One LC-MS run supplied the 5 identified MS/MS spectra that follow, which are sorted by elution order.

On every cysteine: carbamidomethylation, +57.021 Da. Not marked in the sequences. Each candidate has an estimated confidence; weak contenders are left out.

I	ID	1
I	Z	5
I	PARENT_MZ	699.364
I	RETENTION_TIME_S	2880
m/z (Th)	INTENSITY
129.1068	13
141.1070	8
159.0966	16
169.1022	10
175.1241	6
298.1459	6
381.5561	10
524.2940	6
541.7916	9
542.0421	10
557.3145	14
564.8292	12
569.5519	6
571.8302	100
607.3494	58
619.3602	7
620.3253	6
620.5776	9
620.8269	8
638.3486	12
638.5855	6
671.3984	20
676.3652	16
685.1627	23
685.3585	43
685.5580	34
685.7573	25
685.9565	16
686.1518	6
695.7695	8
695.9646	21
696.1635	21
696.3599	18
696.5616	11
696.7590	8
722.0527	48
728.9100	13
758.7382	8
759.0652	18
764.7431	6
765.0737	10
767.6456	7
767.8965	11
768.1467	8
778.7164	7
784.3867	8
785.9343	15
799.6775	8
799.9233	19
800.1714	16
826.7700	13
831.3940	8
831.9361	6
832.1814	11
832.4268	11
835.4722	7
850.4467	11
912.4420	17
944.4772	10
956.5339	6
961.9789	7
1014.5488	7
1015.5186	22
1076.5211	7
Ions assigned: 619.3602 y5; 571.8302 y10 2+; 381.5561 y10 3+; 607.3494 y11 2+; 671.3984 y12 2+; 728.9100 y13 2+; 785.9343 y14 2+; 524.2940 y14 3+; 835.4722 y15 2+; 557.3145 y15 3+; 956.5339 y17 2+; 676.3652 y18 3+; 722.0527 y19 3+; 764.7431 y20 3+; 826.7700 y21 3+; 850.4467 y22 3+; 685.1627 y29 5+; 298.1459 b3; 831.3940 b7; 944.4772 b8; 1015.5186 b9; 912.4420 b15 2+; 961.9789 b16 2+; 1076.5211 b18 2+; 784.3867 b20 3+; 695.7695 p-H2O 5+; 695.9646 p-NH3 5+; 685.3585 y29 5+ M+1; 685.5580 y29 5+ M+2; 685.7573 y29 5+ M+3; 696.1635 p-NH3 5+ M+1; 696.3599 p-NH3 5+ M+2; 696.5616 p-NH3 5+ M+3; 765.0737 y20 3+ M+1
Assignment: APEKEEFLAWQHDLEVNDKAPAQARPTVFR
How sure: 90%

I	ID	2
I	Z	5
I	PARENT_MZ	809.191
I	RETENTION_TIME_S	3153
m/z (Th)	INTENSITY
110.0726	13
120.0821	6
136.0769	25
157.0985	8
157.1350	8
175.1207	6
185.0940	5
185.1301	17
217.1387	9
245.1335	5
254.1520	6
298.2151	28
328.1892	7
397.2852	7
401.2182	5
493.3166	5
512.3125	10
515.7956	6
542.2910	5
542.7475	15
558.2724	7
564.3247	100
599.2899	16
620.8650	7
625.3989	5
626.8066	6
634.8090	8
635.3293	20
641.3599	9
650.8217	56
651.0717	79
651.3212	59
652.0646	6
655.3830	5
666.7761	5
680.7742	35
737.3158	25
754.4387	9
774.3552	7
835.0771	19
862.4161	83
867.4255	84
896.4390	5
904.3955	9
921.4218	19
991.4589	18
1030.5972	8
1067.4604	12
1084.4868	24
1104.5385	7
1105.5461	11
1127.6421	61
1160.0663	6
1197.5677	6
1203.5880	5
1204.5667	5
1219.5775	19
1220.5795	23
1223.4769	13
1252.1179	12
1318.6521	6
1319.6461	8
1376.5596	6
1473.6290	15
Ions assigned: 175.1207 y1; 401.2182 y3; 635.3293 y5; 1030.5972 y9; 515.7956 y9 2+; 1127.6421 y10; 564.3247 y10 2+; 620.8650 y11 2+; 1160.0663 y21 2+; 1203.5880 y22 2+; 1252.1179 y23 2+; 835.0771 y23 3+; 867.4255 y24 3+; 896.4390 y25 3+; 245.1335 b2; 558.2724 b5; 774.3552 b7; 921.4218 b8; 1084.4868 b9; 1197.5677 b10; 904.3955 b8-NH3; 1067.4604 b9-NH3; 217.1387 a2; 157.0985 internal SP-CO; 157.1350 internal LA-CO; 185.0940 internal SP; 185.1301 internal LA; 493.3166 internal PPGLK; 110.0726 immonium H; 120.0821 immonium F; 136.0769 immonium Y
Assignment: IMNQASEFYLASSPPSGSFMDDSAMHIPPGLKPHPER
How sure: 90%

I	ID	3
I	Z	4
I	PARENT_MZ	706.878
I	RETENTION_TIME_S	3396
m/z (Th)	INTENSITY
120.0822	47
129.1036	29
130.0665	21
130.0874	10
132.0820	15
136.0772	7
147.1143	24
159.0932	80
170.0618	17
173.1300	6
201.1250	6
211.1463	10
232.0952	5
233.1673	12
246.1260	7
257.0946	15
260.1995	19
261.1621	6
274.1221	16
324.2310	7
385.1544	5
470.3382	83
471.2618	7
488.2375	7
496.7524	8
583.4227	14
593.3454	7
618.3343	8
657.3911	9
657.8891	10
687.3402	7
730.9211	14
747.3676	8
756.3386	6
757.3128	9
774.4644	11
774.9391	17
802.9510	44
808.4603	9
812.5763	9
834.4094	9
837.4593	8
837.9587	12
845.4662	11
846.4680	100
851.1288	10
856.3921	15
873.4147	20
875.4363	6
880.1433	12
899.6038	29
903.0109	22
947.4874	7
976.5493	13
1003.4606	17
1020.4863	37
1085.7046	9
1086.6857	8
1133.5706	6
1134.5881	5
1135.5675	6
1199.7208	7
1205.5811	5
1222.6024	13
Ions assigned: 147.1143 y1; 260.1995 y2; 470.3382 y4; 583.4227 y5; 812.5763 y7; 899.6038 y8; 1199.7208 y10; 657.3911 y11 2+; 730.9211 y12 2+; 802.9510 y14 2+; 846.4680 y15 2+; 903.0109 y16 2+; 976.5493 y17 2+; 851.1288 y23 3+; 880.1433 y24 3+; 274.1221 b2; 873.4147 b8; 1020.4863 b9; 1133.5706 b10; 129.1036 y1-H2O; 130.0874 y1-NH3; 837.4593 y15-H2O 2+; 837.9587 y15-NH3 2+; 385.1544 b3-H2O; 756.3386 b7-H2O; 757.3128 b7-NH3; 856.3921 b8-NH3; 1003.4606 b9-NH3; 747.3676 b14-H2O 2+; 246.1260 a2; 173.1300 internal IS-CO; 201.1250 internal IS; 211.1463 internal IP; 232.0952 internal SGS; 233.1673 internal FI-CO; 261.1621 internal FI; 324.2310 internal IPL; 120.0822 immonium F; 159.0932 immonium W; 657.8891 y11 2+ M+1
Assignment: WSEGGKEVFISGSFNNWSTKIPLIK
How sure: 99%

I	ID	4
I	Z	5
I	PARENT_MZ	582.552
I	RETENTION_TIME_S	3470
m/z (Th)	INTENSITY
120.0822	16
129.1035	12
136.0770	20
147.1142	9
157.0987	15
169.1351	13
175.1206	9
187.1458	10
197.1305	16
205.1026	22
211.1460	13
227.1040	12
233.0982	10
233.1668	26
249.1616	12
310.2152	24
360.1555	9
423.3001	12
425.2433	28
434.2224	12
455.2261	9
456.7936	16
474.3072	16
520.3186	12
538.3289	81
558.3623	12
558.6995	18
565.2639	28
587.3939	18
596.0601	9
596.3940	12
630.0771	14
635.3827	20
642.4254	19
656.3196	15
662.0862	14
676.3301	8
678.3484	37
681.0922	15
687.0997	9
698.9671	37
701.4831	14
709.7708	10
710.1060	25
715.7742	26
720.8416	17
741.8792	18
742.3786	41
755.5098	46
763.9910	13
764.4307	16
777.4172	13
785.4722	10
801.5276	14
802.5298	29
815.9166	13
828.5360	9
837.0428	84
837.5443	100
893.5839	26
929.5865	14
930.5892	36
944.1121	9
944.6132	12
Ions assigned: 147.1142 y1; 642.4254 y10 2+; 698.9671 y11 2+; 755.5098 y12 2+; 837.0428 y13 2+; 558.3623 y13 3+; 893.5839 y14 2+; 596.0601 y14 3+; 944.1121 y15 2+; 715.7742 y18 3+; 211.1460 b2; 310.2152 b3; 423.3001 b4; 538.3289 b5; 635.3827 b6; 764.4307 b7; 129.1035 y1-H2O; 828.5360 y13-NH3 2+; 520.3186 b5-H2O; 360.1555 internal SGNT; 425.2433 internal PVID; 120.0822 immonium F; 136.0770 immonium Y; 558.6995 y13 3+ M+1; 596.3940 y14 3+ M+1; 837.5443 y13 2+ M+1; 944.6132 y15 2+ M+1
Assignment: LPVIDPESGNTLYILTHKRILKFLK
How sure: 99%

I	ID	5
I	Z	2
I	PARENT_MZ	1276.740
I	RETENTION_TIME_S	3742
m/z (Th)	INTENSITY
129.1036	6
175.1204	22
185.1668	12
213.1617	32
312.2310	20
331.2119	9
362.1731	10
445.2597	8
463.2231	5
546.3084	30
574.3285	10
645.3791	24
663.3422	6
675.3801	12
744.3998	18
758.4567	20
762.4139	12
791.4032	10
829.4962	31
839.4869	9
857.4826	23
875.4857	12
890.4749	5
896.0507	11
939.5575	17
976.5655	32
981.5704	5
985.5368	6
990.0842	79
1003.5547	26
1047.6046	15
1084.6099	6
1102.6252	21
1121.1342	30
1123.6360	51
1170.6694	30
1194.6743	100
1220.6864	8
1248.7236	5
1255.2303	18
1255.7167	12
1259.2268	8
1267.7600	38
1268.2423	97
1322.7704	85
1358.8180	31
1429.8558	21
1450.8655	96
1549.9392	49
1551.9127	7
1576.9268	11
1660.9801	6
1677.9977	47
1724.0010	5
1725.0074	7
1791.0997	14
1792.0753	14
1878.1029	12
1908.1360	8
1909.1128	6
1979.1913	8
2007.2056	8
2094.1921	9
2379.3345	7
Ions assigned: 175.1204 y1; 331.2119 y3; 445.2597 y4; 546.3084 y5; 645.3791 y6; 758.4567 y7; 829.4962 y8; 976.5655 y9; 1123.6360 y10; 1194.6743 y11; 1322.7704 y12; 1450.8655 y13; 1549.9392 y14; 1677.9977 y15; 896.0507 y16 2+; 1878.1029 y17; 939.5575 y17 2+; 990.0842 y18 2+; 2094.1921 y19; 1047.6046 y19 2+; 1121.1342 y20 2+; 1170.6694 y21 2+; 213.1617 b2; 312.2310 b3; 574.3285 b5; 675.3801 b6; 762.4139 b7; 1003.5547 b9; 1102.6252 b10; 1358.8180 b12; 1429.8558 b13; 1576.9268 b14; 1724.0010 b15; 2007.2056 b18; 1660.9801 y15-NH3; 981.5704 y18-NH3 2+; 744.3998 b7-H2O; 857.4826 b8-H2O; 985.5368 b9-H2O; 1084.6099 b10-H2O; 185.1668 a2; 1979.1913 a18; 1268.2423 p-NH3 2+; 362.1731 internal VFD; 463.2231 internal VFDT; 1725.0074 b15 M+1
Assignment: LVVFDTSLQVKKAFFALVTNGVR
How sure: 99%

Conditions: Taxon: Homo sapiens. Protease: trypsin. Fragmentation used: HCD.